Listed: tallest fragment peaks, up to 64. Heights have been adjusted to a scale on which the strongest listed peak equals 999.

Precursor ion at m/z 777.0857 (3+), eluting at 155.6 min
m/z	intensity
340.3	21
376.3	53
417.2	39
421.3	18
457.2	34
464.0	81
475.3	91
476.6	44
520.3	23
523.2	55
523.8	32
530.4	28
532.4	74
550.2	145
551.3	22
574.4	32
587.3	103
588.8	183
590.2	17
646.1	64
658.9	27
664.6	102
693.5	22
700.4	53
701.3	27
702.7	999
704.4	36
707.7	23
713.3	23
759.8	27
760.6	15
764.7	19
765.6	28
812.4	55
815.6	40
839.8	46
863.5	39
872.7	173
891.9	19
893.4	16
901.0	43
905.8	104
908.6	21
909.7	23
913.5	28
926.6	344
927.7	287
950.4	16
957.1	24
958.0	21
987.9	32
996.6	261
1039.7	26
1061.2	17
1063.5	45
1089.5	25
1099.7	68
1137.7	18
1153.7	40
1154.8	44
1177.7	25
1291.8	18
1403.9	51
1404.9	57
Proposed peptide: (tmt)-DSGTLC(cam)SLLNLPELGLQNR
Certainty: 99%
Other possibilities: none found
Modifications: a TMT 6/10/11-plex tag on the N-terminus and carbamidomethylation on C6; Elemental formula: C96[13C]4H170N27[15N]O33S; Calculated monoisotopic mass: 2328.2310 Da; Precursor error: +1.8 ppm; Explained intensity: 47%; Backbone bonds with an ion: 9 of 18; Protein match: ADP-ribosylation factor (PAPYR_10633, A0ABQ8U7B7); Protein positions: 132-150; Organism: Paratrimastix pyriformis; Measured neutral mass: 2328.235 Da
Peak assignments:
417.2  y3+
464.0  y8++
520.3  y9++
530.4  y4+
587.3  y5+
588.8  b9++
693.5  b11-H2O++
700.4  y6+
701.3  y6+ 13C
702.7  b11++
812.4  y7-NH3+
926.6  y8+
950.4  b7+
957.1  b16++
1039.7  y9+
1063.5  b8+
1153.7  y10+
1403.9  b11+

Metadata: This sample is of Paratrimastix pyriformis origin. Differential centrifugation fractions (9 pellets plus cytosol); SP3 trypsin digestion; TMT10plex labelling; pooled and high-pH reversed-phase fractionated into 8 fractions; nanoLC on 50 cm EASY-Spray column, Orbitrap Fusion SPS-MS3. Experimental condition: material: cells; tmt channels: differential centrifugation subcellular fractions (LOPIT). The proteins were cleaved with trypsin. Instrument: Orbitrap Fusion, CID. MS2 resolution: low (0.5 m/z tolerance).